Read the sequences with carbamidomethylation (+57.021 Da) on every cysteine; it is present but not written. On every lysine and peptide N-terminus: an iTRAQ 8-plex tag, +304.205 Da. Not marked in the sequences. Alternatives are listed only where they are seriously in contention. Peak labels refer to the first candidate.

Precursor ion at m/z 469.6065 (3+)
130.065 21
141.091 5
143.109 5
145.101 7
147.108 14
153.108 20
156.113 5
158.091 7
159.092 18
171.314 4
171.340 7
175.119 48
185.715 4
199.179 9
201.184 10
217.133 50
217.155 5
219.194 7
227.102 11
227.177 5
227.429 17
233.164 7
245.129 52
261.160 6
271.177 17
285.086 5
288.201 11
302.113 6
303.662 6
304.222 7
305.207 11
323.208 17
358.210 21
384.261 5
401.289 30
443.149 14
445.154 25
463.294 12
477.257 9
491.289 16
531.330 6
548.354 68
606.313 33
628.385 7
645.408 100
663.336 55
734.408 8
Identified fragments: y1 +R (175.12), y2 +L (288.20), y3 +I (401.29), y4 +F (548.35), y5 +P (645.41), y5(2+) (323.21), b1 +W (491.29), b2 +D (606.31), b3 +G (663.34), y1-NH3 (158.09), y2-NH3 (271.18), y3-NH3 (384.26), y4-NH3 (531.33), y5-NH3 (628.39), a1 (463.29), internal PF-CO (217.13), internal FI-CO (233.16), internal PF (245.13), internal FI (261.16), internal PFI (358.21), immonium W (159.09)
Leading candidate: WDGVPFILR
Confidence: 99%
Mods: only the fixed ones; Theoretical neutral mass: 1405.8025 Da; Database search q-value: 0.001; Protein: Glucose-6-phosphate 1-dehydrogenase (G6PD, A0A452ENU2); Position in protein: 349-357; Taxon: Capra hircus; Order not fixed by the main ion series: none

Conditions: Sample from Capra hircus. Conditions of this sample: strain: Anhui white goat; material: ovary; itraq mix: prepubertal and pubertal ovaries. The protein sample was treated with trypsin for digestion. Acquisition was done on Q Exactive HF.